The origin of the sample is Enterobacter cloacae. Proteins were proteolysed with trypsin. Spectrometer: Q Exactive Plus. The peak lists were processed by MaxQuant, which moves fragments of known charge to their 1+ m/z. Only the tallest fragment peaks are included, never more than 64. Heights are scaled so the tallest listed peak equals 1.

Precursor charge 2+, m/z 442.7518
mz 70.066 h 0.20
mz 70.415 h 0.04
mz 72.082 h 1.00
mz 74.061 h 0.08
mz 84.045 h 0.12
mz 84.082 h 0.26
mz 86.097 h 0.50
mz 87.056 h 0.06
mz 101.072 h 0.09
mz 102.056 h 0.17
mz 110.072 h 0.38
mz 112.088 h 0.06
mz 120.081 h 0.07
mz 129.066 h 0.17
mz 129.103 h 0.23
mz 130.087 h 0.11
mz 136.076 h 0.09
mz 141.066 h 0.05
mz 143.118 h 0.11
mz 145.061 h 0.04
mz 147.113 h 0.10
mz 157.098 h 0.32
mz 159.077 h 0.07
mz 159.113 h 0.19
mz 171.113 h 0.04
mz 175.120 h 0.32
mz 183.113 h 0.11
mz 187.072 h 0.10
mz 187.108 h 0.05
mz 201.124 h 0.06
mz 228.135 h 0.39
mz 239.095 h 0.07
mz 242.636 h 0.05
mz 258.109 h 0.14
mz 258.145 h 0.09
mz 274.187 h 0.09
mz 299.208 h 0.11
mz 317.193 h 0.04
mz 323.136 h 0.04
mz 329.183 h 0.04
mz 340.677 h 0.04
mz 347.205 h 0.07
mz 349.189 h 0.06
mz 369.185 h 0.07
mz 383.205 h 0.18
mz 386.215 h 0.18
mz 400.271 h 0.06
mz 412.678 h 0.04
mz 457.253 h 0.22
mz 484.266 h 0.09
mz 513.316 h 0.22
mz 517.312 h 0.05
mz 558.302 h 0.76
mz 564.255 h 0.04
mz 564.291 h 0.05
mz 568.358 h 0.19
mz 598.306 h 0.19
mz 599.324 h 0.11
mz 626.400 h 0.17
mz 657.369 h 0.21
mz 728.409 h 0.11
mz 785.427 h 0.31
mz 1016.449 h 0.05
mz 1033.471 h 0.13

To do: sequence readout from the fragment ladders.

The uncharged mass of the precursor at m/z 442.7518 (2+) is 883.489 Da.

In the y series, reading runs from the C-terminus and begins at water plus a proton (19.018):
y1 175.120: +156.102 = R
y3 386.215: +211.095 = a mass that would fit N + P
y4 457.253: +71.038 = A
y5 558.302: +101.049 = T
y6 657.369: +99.067 = V
y7 728.409: +71.040 = A
y8 785.427: +57.018 = G
Going from the last y ion to the whole peptide (MH+): 99.07 = V

b series read N-terminus first; origin at a proton (1.007):
b? 157.098: +156.091 = a mass that would fit R, or G + V
b? 228.135: +71.037 = A

Together the steps give VGAVTA[211.095 Da]R, with each open stretch written as its mass.

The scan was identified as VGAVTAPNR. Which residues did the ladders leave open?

The gap of 211.095 is PN, calculated 211.096.
Its calculated mass is 883.488 Da, and the precursor gives 883.489.

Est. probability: 0.99
Labelled peaks: 70.066 is imm(P), 72.082 is imm(V), 74.061 is imm(T), 87.056 is imm(N), 101.072 is internal-GA-CO, 112.088 is imm(R-NH3), 129.066 is internal-GA, 129.103 is a2, 143.118 is internal-AV-CO, 157.098 is b2, 171.113 is internal-AV, 175.120 is y1, 183.113 is internal-VT-H2O, 201.124 is internal-VT, 228.135 is b3, 329.183 is internal-GAVT, 369.185 is y3-NH3, 386.215 is y3, 457.253 is y4, 558.302 is y5, 657.369 is y6, 728.409 is y7, 785.427 is y8